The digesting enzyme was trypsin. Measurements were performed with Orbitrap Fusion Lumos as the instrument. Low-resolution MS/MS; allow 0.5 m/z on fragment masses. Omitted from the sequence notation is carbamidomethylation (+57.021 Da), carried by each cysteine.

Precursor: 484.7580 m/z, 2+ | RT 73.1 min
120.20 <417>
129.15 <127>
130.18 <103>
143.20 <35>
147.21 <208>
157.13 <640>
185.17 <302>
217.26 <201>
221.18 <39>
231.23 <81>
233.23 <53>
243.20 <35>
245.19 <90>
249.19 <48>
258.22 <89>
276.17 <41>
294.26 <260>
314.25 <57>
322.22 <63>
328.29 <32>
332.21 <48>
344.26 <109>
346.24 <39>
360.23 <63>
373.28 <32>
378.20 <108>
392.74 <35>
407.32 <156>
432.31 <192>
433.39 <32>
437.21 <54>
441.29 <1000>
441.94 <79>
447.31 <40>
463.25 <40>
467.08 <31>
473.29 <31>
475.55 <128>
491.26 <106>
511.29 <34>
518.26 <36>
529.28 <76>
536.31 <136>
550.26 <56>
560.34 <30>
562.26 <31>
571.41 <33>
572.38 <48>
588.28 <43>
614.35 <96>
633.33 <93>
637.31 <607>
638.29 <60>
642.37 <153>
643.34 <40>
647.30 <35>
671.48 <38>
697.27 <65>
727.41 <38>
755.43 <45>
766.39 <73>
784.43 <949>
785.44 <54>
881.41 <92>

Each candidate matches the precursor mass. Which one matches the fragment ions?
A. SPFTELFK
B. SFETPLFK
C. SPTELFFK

SPFTELFK, choice A. Series b and y, matched ions: 13 for A, 6 for B and 7 for C.

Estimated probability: 0.99
Peak annotations: 120.20 imm(F), 129.15 y1-H2O, 147.21 y1, 157.13 a2, 185.17 b2, 276.17 y2-H2O, 294.26 y2, 314.25 b3-H2O, 332.21 b3, 407.32 y3, 432.31 y7-H2O++, 441.29 y7++, 475.55 parent-H2O++, 518.26 y4-H2O, 536.31 y4, 562.26 b5, 637.31 y5, 638.29 y5 isotope, 766.39 y6-H2O, 784.43 y6, 785.44 y6 isotope, 881.41 y7